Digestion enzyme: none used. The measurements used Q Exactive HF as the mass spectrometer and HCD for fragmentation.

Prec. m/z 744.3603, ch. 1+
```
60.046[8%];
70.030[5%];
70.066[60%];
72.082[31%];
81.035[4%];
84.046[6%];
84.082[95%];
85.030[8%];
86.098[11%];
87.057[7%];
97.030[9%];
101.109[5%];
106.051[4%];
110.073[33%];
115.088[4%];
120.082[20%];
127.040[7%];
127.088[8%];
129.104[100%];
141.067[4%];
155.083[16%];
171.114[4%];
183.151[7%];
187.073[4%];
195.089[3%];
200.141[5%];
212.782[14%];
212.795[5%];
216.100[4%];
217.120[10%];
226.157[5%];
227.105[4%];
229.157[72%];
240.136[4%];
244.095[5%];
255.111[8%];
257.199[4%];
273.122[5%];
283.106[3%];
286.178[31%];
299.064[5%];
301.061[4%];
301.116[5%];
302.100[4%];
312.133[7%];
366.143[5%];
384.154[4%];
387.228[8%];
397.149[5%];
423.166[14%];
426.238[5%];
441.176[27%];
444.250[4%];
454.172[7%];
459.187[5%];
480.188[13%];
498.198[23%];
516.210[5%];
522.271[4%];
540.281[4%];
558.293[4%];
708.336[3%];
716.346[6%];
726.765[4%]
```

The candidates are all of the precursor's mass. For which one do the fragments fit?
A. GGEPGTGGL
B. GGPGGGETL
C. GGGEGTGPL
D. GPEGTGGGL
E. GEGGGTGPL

GEGGGTGPL, choice E.

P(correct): 0.99
Marked peaks: 70.066: immonium P; 84.046: immonium E-H2O; 86.098: immonium L/I; 187.073: b2; 216.100: a3; 229.157: y2; 244.095: b3; 273.122: a4; 283.106: b4-H2O; 286.178: y3; 301.116: b4; 387.228: y4; 426.238: y5-H2O; 441.176: b6-H2O; 444.250: y5; 459.187: b6; 498.198: b7-H2O; 516.210: b7; 540.281: y7-H2O; 558.293: y7